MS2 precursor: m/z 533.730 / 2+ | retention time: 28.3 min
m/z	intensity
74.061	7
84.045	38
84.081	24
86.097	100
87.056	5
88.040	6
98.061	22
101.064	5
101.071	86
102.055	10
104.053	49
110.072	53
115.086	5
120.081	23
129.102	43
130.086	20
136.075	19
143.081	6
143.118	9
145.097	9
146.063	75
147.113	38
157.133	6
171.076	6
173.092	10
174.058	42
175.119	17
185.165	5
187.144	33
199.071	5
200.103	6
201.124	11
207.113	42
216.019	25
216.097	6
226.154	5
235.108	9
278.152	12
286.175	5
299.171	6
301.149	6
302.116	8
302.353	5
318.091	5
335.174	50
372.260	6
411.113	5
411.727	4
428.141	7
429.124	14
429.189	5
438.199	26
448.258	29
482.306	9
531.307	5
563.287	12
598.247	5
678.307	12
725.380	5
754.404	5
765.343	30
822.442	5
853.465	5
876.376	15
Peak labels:
* 147.113 = y1
* 278.152 = y2
* 335.174 = y3
* 448.258 = y4
* 563.287 = y5
* 678.307 = y6
* 765.343 = y7
* 174.058 = b1
* 302.116 = b2
* 129.102 = y1-H2O
* 130.086 = y1-NH3
* 876.376 = y8-NH3
* 438.199 = y8-H2O^2
* 146.063 = a1
* 216.097 = internal-QS
* 318.091 = internal-SDD
* 84.045 = immonium Q-NH3
* 84.081 = immonium K-NH3
* 86.097 = immonium L/I
* 88.040 = immonium D
* 101.071 = immonium Q
* 104.053 = immonium M
Peptide: [Acetyl]-MQSDDIGMK
Est. probability: 99%
Modifications: acetylation on the N-terminus; Formula: C42H71N11O17S2; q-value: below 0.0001; From protein: 40S ribosomal protein S21 (QR46_0206, A0A132P092)

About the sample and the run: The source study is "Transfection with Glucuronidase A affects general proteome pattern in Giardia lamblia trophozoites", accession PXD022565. Organism of origin: Giardia duodenalis assemblage B. The sample: strain: WBC6; material: trophozoites; genotype: wild type (untransfected); medium: modified TYI-S-33. Enzyme: trypsin. For these measurements the instrument was Q Exactive HF and fragmentation was done by HCD.